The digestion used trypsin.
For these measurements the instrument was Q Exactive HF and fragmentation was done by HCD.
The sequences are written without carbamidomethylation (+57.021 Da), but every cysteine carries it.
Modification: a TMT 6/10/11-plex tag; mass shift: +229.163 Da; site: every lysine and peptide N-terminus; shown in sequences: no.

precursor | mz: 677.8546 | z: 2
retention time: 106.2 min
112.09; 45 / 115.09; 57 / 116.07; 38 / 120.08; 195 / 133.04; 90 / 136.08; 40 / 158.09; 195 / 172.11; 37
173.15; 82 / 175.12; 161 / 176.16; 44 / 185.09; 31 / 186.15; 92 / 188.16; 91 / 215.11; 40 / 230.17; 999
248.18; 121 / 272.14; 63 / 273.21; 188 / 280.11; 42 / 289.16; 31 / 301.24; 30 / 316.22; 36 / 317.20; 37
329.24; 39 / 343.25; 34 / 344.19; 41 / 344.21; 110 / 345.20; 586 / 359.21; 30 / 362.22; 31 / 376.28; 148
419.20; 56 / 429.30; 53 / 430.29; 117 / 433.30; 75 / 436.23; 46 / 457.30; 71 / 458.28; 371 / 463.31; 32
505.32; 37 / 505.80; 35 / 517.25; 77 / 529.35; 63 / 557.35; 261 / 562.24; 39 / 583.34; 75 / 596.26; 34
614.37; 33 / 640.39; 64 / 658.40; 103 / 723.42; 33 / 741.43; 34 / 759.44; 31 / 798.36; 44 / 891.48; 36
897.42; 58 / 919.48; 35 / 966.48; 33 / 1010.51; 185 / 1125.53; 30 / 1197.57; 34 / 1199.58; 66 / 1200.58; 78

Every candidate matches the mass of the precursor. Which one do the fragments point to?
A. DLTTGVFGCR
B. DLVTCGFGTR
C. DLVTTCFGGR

C
Matched b and y ions: 5 for A, 8 for B and 13 for C.

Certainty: very strong, 99%
Annotation:
m/z 112.09: imm R-NH3
m/z 120.08: imm F
m/z 133.04: imm C(cam)
m/z 158.09: y1-NH3
m/z 175.12: y1
m/z 215.11: y2-NH3
m/z 230.17: whole tag
m/z 272.14: y3-NH3
m/z 289.16: y3
m/z 317.20: a1
m/z 345.20: b1
m/z 419.20: y4-NH3
m/z 430.29: a2
m/z 436.23: y4
m/z 458.28: b2
m/z 529.35: a3
m/z 557.35: b3
m/z 596.26: y5
m/z 640.39: b4-H2O
m/z 658.40: b4
m/z 741.43: b5-H2O
m/z 759.44: b5
m/z 798.36: y7
m/z 891.48: a6
m/z 897.42: y8
m/z 919.48: b6
m/z 1010.51: y9